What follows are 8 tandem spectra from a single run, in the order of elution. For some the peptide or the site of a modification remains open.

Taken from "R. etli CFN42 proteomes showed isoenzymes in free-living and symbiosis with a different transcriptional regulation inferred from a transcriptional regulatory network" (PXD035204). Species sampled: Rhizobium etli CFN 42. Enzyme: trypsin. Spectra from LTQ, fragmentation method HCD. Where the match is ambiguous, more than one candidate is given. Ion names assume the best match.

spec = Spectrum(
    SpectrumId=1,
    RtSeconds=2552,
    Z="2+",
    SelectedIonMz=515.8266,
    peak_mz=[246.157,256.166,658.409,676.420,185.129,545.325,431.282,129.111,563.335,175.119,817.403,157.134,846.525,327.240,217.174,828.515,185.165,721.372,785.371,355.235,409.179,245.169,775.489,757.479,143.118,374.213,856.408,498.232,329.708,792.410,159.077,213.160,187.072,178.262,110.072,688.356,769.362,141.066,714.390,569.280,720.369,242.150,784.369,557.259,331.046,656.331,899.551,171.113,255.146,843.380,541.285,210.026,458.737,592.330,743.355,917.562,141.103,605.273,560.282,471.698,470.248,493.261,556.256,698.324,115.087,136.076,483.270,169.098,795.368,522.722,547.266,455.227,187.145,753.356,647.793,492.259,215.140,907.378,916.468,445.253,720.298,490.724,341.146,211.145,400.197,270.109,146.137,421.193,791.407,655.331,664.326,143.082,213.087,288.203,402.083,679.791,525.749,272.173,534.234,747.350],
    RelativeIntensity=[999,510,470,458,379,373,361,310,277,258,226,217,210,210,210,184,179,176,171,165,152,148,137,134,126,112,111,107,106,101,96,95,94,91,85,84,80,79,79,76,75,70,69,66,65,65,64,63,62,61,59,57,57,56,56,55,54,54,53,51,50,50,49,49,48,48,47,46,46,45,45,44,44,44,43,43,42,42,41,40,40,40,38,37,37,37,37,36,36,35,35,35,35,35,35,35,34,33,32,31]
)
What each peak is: no assignments
Assignment: unidentified
Neutral mass: 1029.639 Da

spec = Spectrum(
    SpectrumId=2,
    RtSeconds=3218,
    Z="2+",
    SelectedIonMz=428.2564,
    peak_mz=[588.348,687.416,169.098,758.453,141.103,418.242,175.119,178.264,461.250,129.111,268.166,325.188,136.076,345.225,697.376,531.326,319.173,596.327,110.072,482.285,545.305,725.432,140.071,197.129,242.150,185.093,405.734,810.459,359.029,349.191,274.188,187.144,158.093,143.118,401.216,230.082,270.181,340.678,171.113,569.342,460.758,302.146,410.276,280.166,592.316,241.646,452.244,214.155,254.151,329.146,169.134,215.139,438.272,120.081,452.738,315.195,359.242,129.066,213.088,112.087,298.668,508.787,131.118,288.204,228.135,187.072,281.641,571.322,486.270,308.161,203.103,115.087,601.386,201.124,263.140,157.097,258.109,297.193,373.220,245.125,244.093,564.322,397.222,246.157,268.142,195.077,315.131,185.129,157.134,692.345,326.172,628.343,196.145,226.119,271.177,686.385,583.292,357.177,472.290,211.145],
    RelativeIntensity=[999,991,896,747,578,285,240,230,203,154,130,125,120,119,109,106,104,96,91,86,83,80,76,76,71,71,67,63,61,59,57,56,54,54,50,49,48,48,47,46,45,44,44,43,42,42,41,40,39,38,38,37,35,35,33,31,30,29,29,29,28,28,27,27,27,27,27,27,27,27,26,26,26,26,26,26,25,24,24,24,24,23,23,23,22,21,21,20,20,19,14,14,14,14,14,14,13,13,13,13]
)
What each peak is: y1 +R 175.119; y3 +GS 319.173; y4 +V 418.242; y5 +I 531.326; y6 +G 588.348; y7 +V 687.416; y8 +A 758.453; b2 +PA 169.098; b3 +V 268.166; b4 +G 325.188; b5 +I 438.272; y1-17 158.093; y2-17 245.125; y3-17 302.146; y4-17 401.216; y6-17 571.322; a2 141.103; a4 297.193; a5 410.276; int. AV-28 143.118; int. VG 157.097; int. AV 171.113; int. AVG 228.135; int. VGI 270.181; immonium R-17 112.087
Assignment: PAVGIVGSR (90%)
PTMs: none
Neutral mass: 854.498 Da

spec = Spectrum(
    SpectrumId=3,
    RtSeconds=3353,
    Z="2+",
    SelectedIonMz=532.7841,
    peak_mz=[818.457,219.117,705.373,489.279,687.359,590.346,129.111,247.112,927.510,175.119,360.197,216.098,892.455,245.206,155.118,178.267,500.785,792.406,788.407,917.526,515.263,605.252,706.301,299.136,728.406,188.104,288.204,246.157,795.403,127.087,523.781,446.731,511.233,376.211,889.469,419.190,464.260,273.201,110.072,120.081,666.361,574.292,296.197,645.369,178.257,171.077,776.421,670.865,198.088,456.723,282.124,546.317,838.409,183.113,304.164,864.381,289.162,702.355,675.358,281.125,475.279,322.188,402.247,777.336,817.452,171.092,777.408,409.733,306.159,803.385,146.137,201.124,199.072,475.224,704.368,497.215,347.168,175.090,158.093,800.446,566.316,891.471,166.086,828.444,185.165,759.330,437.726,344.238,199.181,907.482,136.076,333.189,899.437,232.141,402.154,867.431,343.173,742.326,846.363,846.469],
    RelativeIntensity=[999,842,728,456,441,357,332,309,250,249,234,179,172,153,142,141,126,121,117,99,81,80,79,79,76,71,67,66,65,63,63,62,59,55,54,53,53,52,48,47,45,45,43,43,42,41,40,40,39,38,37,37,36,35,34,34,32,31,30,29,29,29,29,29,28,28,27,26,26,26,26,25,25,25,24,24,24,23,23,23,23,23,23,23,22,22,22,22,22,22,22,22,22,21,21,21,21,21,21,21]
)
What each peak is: no assignments
Assignment: not identified
Neutral mass: 1063.554 Da

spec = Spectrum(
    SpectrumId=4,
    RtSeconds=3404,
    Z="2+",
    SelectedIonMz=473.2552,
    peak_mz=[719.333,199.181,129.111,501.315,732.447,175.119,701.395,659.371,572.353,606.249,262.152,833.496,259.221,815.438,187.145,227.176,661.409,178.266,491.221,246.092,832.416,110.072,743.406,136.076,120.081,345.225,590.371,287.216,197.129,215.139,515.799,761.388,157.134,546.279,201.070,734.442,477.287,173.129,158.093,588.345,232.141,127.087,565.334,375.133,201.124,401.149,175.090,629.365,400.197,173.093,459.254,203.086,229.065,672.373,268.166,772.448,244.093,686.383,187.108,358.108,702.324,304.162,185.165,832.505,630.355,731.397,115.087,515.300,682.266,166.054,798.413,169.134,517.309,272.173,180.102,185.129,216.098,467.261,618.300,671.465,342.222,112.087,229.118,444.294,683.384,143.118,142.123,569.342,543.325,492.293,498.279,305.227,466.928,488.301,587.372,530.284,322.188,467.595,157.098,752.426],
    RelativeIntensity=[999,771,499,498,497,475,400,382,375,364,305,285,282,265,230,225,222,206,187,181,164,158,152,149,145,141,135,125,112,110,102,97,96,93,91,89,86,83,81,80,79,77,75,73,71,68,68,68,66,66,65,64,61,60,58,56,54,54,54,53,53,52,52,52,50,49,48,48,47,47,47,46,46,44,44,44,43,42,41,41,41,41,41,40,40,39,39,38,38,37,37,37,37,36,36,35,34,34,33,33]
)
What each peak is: y1 +R 175.119; y2 +S 262.152; y4 +ND 491.221; y5 +D 606.249; y6 +I 719.333; y7 +I 832.416; b2 +LI 227.176; y1-17 158.093; a2 199.181; immonium R-17 112.087
Assignment: LIIDNDSR (90%)
PTMs: none
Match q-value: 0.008
Protein: Recombinase protein, phage integrase family (RHE_CH00241, Q2KDM1)
Neutral mass: 944.496 Da
Probably co-isolated: MNEAGVLGR, charge 2, m/z 473.74; its peaks: y2 232.141; b2 246.092; y3 345.225; b3 375.133; y4 444.294; y5 501.315; y6 572.353; y7 701.395; y8 815.438

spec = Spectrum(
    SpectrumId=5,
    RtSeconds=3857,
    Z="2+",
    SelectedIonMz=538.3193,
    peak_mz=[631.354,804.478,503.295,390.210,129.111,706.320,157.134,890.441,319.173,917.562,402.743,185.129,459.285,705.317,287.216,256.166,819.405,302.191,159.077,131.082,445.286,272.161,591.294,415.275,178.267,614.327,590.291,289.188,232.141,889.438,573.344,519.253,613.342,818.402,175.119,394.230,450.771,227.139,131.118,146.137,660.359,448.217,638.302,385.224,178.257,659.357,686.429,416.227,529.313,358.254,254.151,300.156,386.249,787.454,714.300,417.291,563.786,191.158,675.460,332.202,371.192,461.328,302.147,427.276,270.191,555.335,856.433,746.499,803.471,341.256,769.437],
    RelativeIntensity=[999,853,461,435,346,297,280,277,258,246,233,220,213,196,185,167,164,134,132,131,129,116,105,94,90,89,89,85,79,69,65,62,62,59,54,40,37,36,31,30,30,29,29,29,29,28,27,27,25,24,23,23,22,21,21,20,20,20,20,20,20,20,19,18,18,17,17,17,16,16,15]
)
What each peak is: no assignments
Assignment: unassigned
Neutral mass: 1074.624 Da
Seems to contain ions of: ALAIDAAESGR, charge 2, m/z 537.28; its peaks: y1 175.119; b2 185.129; y2 232.141; b3 256.166; y3 319.173; y4 448.217; y5 519.253; y6 590.291; y7 705.317; y8 818.402; y9 889.438

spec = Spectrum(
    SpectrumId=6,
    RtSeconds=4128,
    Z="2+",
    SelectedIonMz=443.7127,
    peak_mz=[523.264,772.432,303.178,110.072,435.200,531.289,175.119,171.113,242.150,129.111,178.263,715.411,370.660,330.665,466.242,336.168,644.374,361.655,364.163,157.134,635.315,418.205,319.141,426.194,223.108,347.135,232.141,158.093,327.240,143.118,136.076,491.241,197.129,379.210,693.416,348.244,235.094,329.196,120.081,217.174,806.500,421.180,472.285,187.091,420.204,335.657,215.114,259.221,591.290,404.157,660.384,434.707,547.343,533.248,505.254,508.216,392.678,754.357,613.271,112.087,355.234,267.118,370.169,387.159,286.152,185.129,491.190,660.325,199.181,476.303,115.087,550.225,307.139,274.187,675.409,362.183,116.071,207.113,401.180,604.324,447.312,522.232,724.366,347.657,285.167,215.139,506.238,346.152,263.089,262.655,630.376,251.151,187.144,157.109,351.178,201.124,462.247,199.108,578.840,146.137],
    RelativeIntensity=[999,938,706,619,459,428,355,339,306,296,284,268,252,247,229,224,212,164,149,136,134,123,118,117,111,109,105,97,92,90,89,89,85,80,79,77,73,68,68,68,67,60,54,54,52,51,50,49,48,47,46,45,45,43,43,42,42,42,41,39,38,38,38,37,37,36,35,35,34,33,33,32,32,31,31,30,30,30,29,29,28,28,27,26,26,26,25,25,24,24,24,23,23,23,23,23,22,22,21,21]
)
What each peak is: no assignments
Assignment: none found
Neutral mass: 885.411 Da

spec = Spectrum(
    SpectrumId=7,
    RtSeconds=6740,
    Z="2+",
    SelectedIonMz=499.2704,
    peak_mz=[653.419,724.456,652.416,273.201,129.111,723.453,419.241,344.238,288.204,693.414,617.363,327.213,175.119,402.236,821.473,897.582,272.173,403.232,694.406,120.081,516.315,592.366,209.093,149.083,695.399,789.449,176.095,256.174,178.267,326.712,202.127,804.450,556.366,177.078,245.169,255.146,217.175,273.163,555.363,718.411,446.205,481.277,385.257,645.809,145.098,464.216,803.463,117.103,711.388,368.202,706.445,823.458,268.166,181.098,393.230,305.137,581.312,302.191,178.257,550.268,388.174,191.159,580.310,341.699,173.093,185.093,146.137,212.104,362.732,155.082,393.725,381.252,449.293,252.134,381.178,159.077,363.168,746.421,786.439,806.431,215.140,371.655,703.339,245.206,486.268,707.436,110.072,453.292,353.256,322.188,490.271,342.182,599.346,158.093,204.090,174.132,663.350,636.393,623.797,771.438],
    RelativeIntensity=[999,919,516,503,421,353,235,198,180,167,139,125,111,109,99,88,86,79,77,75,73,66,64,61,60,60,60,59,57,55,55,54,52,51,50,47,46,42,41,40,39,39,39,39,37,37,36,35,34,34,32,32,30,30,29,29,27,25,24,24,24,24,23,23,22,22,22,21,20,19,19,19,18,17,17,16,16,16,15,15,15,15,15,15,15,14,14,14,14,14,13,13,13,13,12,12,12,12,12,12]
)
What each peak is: y1 +R 175.119; y2 +L 288.204; y3 +D 403.232; y4 +I 516.315; y5 +T 617.363; y6 +T 718.411; y7 +A 789.449; b2 +(-17.03)-QP 209.093; b4 +AT 381.178; y1-17 158.093; y7-18 771.438; b4-18 363.168; b5-18 464.216; a2 181.098; a3 252.134
Assignment: (-17.03)-QPATTIDLR (90%)
PTMs: cyclisation to pyroglutamate on the N-terminus
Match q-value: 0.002
Protein: RNA polymerase sigma factor protein (Sigma-24) (rpoE3, Q2K5Q4)
Neutral mass: 996.526 Da

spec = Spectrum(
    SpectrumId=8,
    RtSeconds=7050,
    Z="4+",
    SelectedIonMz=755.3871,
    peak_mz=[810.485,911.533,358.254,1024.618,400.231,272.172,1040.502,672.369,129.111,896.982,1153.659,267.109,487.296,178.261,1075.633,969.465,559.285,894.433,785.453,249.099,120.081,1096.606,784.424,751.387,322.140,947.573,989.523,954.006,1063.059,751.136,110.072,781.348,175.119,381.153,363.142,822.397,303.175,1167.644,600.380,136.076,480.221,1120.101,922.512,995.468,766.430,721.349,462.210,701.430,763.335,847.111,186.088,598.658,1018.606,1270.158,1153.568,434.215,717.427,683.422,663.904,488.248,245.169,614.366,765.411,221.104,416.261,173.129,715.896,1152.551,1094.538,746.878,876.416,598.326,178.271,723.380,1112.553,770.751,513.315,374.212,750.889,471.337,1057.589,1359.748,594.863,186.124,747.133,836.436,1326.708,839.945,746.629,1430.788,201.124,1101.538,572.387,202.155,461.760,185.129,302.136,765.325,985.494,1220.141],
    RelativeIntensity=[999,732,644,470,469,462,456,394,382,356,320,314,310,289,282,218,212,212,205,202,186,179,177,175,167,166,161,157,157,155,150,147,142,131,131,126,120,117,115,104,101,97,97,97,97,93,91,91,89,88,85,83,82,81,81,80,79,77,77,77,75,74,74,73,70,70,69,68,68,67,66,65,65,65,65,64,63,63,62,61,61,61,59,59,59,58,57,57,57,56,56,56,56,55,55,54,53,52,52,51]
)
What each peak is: no assignments
Assignment: no peptide assigned
Neutral mass: 3017.519 Da